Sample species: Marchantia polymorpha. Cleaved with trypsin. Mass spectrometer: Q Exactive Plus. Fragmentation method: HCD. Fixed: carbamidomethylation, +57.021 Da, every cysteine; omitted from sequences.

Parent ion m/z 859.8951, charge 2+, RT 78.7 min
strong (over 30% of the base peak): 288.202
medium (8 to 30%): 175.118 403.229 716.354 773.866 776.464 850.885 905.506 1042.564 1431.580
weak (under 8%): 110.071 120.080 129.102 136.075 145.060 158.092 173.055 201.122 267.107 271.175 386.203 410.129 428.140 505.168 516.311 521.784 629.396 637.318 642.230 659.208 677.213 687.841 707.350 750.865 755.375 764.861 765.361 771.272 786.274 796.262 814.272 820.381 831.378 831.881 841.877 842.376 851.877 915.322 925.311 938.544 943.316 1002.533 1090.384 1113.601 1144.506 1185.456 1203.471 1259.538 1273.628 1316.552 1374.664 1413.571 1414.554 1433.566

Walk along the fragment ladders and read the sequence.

A neutral mass of 1717.776 Da follows from the precursor at m/z 859.8951 with charge 2+.

y ladder from the C-terminus, baseline water + proton = 19.018:
y1 175.118: +156.100 = R
y2 288.202: +113.084 = L/I
y3 403.229: +115.027 = D
y4 516.311: +113.082 = L/I
y5 629.396: +113.085 = L/I
y6 776.464: +147.068 = F
y7 905.506: +129.042 = E
y8 1042.564: +137.058 = H
y9 1113.601: +71.037 = A
y10 1273.628: +160.027 = C(+57.02)
MH+ - last y ion: 445.15 = a stretch of undetermined residues

Reading from the N-terminal end, the b series starts at a proton (1.007):
b2 173.055: +172.048 = a gap (could be D + G, in either order)
b 677.213: +504.158 = a stretch of undetermined residues
b 814.272: +137.059 = H
b 943.316: +129.044 = E
b 1090.384: +147.068 = F
b 1203.471: +113.087 = L/I
b 1316.552: +113.081 = L/I
b 1431.580: +115.028 = D
Between the last b ion and the whole peptide (MH+ - H2O): 269.19 = a gap (could be L/I + R, in either order)

From b 173.055, y 1273.628 and the neutral mass: 273.11 = a gap (could be C(+57.02) + L/I, or S + W, in either order)

That gives [172.048 Da][273.11 Da]CAHEFLLDLR; these steps do not settle the rest. L stands for leucine or isoleucine, which have the same mass.

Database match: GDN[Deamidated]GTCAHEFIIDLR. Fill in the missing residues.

172.048 = GD (calculated 172.048)
273.11 = N[Deamidated]GT (calculated 273.096)
Calculated mass 1717.773 Da; observed 1717.776 Da.

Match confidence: 99%
Peaks accounted for:
| m/z | ion |
|---|---|
| 175.118 | y1 |
| 288.202 | y2 |
| 403.229 | y3 |
| 516.311 | y4 |
| 629.396 | y5 |
| 776.464 | y6 |
| 905.506 | y7 |
| 1042.564 | y8 |
| 521.784 | y8++ |
| 1113.601 | y9 |
| 1273.628 | y10 |
| 637.318 | y10++ |
| 687.841 | y11++ |
| 716.354 | y12++ |
| 773.866 | y13++ |
| 831.378 | y14++ |
| 173.055 | b2 |
| 677.213 | b7 |
| 814.272 | b8 |
| 943.316 | b9 |
| 1090.384 | b10 |
| 1203.471 | b11 |
| 1316.552 | b12 |
| 1431.580 | b13 |
| 158.092 | y1-NH3 |
| 271.175 | y2-NH3 |
| 386.203 | y3-NH3 |
| 707.350 | y12-H2O++ |
| 764.861 | y13-H2O++ |
| 765.361 | y13-NH3++ |
| 428.140 | b5-H2O |
| 659.208 | b7-H2O |
| 796.262 | b8-H2O |
| 925.311 | b9-H2O |
| 1185.456 | b11-H2O |
| 1413.571 | b13-H2O |
| 1414.554 | b13-NH3 |
| 145.060 | a2 |
| 915.322 | a9 |
| 850.885 | precursor-H2O++ |
| 267.107 | internal-HE |
| 110.071 | immonium H |
| 120.080 | immonium F |
| 831.881 | y14++ 13C |